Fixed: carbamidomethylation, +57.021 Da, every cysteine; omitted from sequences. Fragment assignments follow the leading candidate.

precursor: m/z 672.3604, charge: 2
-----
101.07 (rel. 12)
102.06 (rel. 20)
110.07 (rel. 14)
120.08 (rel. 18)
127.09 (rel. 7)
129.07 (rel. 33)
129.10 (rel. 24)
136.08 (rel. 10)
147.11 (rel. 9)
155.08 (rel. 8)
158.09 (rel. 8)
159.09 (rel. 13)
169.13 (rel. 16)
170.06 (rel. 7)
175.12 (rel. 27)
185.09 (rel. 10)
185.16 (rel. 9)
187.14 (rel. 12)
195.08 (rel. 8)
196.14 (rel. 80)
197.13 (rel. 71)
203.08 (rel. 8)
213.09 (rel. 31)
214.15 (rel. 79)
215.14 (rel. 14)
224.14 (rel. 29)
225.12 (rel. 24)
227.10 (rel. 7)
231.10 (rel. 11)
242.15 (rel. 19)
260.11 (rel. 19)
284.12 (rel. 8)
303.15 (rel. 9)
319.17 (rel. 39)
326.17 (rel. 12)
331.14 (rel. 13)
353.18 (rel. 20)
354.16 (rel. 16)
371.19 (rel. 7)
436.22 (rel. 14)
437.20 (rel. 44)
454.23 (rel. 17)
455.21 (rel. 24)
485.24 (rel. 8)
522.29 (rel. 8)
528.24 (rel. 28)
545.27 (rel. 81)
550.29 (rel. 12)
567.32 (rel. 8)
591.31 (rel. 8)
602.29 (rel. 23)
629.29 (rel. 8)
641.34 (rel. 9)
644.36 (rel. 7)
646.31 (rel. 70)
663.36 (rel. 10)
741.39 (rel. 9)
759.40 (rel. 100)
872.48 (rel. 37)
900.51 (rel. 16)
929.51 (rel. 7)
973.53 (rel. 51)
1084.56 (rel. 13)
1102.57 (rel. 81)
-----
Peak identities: a1 101.07 | immonium E 102.06 | y1-NH3 158.09 | y1 175.12 | int TL-CO 187.14 | int TL-H2O 197.13 | int ET-H2O 213.09 | a2 214.15 | int TL 215.14 | b2-H2O 224.14 | b2-NH3 225.12 | int PE 227.10 | int ET 231.10 | b2 242.15 | int PEG 284.12 | y3 319.17 | b3-H2O 353.18 | b3-NH3 354.16 | b3 371.19 | b4-H2O 454.23 | b4-NH3 455.21 | y5-NH3 528.24 | y5 545.27 | b5-H2O 567.32 | y6-NH3 629.29 | y6 646.31 | p-H2O++ 663.36 | y7-H2O 741.39 | y7 759.40 | y8 872.48 | y9 973.53 | y10-H2O 1084.56 | y10 1102.57
Putative peptide: QIETLLTPEGSR
Certainty: 0.99
Other possibilities: none
Modified residues: none
Formula: C57H98N16O21
Error: -2.2 ppm
Explained intensity: 67%
From protein: Collagen alpha-2(I) chain (COL1A2, P08123)
Position in protein: 1145-1156
Taxon: Homo sapiens
Precursor neutral mass: 1342.706 Da
Order not fixed by the main ion series: Q1-I2, P8-E9, G10-S11

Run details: Source species: Homo sapiens. Sample details: strain: normal human dermal fibroblasts (primary); material: cell culture supernatant (secreted proteins); treatment: untreated control; method: label-free DDA, Q Exactive. Dissociation method: HCD.